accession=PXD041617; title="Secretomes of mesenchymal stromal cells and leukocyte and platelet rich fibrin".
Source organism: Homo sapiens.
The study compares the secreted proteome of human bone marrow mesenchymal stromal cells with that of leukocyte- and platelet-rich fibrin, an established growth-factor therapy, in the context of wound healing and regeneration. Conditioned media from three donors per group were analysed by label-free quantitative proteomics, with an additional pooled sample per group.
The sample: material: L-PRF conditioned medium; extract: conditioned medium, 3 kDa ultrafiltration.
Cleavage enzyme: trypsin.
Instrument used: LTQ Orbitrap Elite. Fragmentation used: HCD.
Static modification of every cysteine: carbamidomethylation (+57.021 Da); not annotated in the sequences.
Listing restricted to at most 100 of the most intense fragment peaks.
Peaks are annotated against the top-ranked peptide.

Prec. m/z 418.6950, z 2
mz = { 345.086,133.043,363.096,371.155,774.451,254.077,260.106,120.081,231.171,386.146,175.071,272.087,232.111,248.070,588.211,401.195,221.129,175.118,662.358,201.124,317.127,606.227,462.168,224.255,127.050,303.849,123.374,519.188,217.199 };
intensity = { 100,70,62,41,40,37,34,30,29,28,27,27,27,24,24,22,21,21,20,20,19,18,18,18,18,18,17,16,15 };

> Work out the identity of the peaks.
133.04: immonium C(cam)
175.07: a2
231.17: y2
317.13: internal-CVG
345.09: b3-H2O
363.10: b3
462.17: b4
519.19: b5
588.21: b6-H2O
606.23: b6

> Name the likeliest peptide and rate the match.
DSCVGSLV - 98%

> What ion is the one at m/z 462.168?
m/z 462.168 is labelled b4, which refers to the first 4 residues (DSCV), charge 1+.